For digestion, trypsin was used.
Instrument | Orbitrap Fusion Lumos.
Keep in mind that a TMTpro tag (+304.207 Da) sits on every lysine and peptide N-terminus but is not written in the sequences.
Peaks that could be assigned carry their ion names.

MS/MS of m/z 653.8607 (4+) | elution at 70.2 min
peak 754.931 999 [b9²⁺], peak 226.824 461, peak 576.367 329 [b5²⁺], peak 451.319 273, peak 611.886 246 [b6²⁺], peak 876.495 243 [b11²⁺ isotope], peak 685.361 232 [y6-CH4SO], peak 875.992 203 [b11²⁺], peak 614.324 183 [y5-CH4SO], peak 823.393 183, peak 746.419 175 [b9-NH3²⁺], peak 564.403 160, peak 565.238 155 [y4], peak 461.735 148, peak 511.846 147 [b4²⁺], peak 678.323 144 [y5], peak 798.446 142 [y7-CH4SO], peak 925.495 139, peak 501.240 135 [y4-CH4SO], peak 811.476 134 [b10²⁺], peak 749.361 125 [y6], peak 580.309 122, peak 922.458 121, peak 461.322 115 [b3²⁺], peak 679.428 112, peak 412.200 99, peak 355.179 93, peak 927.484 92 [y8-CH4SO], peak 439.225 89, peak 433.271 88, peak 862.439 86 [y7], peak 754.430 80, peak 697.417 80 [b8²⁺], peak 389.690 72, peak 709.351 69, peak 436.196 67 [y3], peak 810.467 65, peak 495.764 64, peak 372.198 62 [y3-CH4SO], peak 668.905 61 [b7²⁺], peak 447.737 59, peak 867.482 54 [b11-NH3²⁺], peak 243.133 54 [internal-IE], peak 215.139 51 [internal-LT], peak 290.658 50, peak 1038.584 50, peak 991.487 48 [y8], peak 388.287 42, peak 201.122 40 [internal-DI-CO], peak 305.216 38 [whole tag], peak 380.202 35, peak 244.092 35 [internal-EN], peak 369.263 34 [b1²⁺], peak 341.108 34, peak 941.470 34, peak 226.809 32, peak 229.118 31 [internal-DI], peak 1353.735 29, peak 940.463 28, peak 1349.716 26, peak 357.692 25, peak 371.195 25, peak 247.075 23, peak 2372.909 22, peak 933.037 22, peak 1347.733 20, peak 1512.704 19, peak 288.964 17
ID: KALTEANGDIELAIENM[Oxidation]R (0.99)
Modifications: oxidation on M17 | Chemical formula: C99[13C]14H192N26[15N]4O37S | Cleavages seen: 14 of 17 | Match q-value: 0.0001 | Observed mass: 2611.414 Da | Order taken from the database: A2-L3, N16-R18
Likely also present: GAM[Oxidation]ENVIDMDLK [z=3] - b2 (433.271), y1 (451.319), y2 (564.403), b3 (580.309), y3 (679.428), b4 (709.351), y4 (810.467), b5 (823.393), b6 (922.458), y5 (925.495), y6 (1038.584)